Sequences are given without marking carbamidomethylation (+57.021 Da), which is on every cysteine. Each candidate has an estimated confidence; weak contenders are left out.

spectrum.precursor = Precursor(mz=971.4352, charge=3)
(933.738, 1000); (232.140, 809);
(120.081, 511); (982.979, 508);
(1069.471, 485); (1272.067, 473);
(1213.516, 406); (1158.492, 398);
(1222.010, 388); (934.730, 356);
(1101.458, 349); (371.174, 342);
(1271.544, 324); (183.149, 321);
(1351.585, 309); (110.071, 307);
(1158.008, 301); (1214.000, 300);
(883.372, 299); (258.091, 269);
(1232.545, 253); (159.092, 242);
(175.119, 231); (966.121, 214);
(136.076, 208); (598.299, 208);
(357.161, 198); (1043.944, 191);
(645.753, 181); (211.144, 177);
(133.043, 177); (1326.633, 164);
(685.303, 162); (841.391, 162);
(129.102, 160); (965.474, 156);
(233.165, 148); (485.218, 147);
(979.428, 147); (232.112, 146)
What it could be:
* LPCVQLDEWWTDHYSVFQCTN[Deamidated]GR | 98%
PTMs: deamidation on N21
Chemical formula: C129H182N34O40S2
Calculated mass: 2911.2694 Da
Error: +4.9 ppm
Matched intensity: 72%
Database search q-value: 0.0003
Measured neutral mass: 2911.284 Da
Order taken from the database: W9-D12, S15-V16, F17-N21
What each peak is: 175.119 y1, 232.140 y2, 883.372 y7, 1069.471 y9, 1232.545 y10, 685.303 y11²⁺, 979.428 y15²⁺, 1043.944 y16²⁺, 1101.458 y17²⁺, 1158.008 y18²⁺, 1222.010 y19²⁺, 1271.544 y20²⁺, 1351.585 y21²⁺, 933.738 y22³⁺, 211.144 b2, 371.174 b3, 598.299 b5, 1213.516 y19-NH3²⁺, 183.149 a2, 258.091 int. PC, 357.161 int. PCV, 485.218 int. PCVQ, 110.071 imm(H), 120.081 imm(F), 133.043 imm(C(cam)), 136.076 imm(Y), 159.092 imm(W)

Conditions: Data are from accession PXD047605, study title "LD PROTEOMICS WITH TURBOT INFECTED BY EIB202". The material is from Scophthalmus maximus. Conditions of this sample: material: liver lipid droplets; time: 48 hours post-injection; treatment: PBS injection (control). Digestion enzyme: trypsin. Mass spectrometer Q Exactive HF, fragmentation HCD.